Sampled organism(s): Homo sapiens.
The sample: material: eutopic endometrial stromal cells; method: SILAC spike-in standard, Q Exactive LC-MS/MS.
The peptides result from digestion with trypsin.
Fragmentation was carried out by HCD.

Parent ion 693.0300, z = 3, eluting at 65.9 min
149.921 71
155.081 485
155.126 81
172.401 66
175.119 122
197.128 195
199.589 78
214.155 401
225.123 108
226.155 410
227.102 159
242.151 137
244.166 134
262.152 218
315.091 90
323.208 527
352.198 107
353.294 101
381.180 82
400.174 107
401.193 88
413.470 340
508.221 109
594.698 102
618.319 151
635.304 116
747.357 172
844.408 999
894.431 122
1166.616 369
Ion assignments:
155.081,internal GP
175.119,y1
214.155,a2
225.123,b2-NH3
226.155,internal PK
227.102,internal PE
242.151,b2
262.152,y2
323.208,internal PPK
352.198,b3-H2O
618.319,y5
635.304,b6-H2O
747.357,y6
844.408,y7
1166.616,y10
Best hit: QLQGPEKEPPKPEQVESR isolated at M+1
Certainty: probable, 90%
Alternative assignments: none
Mods: none | Elemental formula: C89H146N26O31 | Theoretical neutral mass: 2075.0647 Da | Backbone bonds with an ion: 7 of 17 | Source protein: Perilipin-3 (PLIN3, O60664)